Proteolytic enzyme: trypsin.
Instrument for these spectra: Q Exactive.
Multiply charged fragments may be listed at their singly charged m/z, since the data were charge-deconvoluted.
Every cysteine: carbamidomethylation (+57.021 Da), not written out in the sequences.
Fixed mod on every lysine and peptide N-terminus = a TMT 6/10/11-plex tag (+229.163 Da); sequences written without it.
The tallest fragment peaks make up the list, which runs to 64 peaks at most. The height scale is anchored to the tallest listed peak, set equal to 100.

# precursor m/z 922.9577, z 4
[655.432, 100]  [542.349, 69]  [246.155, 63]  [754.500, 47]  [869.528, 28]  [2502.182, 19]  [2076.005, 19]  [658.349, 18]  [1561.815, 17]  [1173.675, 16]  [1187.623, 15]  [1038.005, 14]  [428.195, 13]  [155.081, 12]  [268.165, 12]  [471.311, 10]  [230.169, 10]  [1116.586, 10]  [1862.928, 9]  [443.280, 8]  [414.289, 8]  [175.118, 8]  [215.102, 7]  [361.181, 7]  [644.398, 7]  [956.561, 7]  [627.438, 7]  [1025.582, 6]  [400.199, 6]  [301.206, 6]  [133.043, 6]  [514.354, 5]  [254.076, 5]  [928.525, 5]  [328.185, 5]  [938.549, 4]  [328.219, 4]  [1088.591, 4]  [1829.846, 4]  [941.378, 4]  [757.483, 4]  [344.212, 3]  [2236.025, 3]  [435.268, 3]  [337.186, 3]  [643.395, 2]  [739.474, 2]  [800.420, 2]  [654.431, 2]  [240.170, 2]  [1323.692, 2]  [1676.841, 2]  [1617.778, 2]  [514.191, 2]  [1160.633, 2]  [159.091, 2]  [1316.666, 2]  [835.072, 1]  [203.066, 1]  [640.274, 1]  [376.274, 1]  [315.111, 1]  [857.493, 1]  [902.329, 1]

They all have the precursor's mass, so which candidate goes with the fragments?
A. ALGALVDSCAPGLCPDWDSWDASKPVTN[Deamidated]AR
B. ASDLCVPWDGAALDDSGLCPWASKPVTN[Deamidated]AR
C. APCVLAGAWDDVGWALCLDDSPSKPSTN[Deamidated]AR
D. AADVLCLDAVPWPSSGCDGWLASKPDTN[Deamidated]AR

Candidate A: ALGALVDSCAPGLCPDWDSWDASKPVTN[Deamidated]AR.

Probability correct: 99%
Fragment annotation: 655.432 -> b5, 542.349 -> b4, 246.155 -> y2, 754.500 -> b6, 869.528 -> b7, 2502.182 -> y20, 658.349 -> y6, 1561.815 -> y12, 1173.675 -> y9, 1187.623 -> b10, 1038.005 -> y16^2, 428.195 -> PGLC internal, 155.081 -> PG internal, 268.165 -> PGL internal, 471.311 -> b3, 230.169 -> whole tag, 1116.586 -> b9, 1862.928 -> y14, 414.289 -> b2, 175.118 -> y1, 215.102 -> VD internal, 361.181 -> y3, 956.561 -> b8, 627.438 -> a5, 301.206 -> b1, 133.043 -> imm(C(cam)), 514.354 -> a4, 328.185 -> LVD internal, 938.549 -> b8-H2O, 1088.591 -> a9, 1323.692 -> b12-H2O, 1676.841 -> y13, 514.191 -> PDWD internal, 159.091 -> imm(W), 203.066 -> DS internal, 640.274 -> PGLCPD internal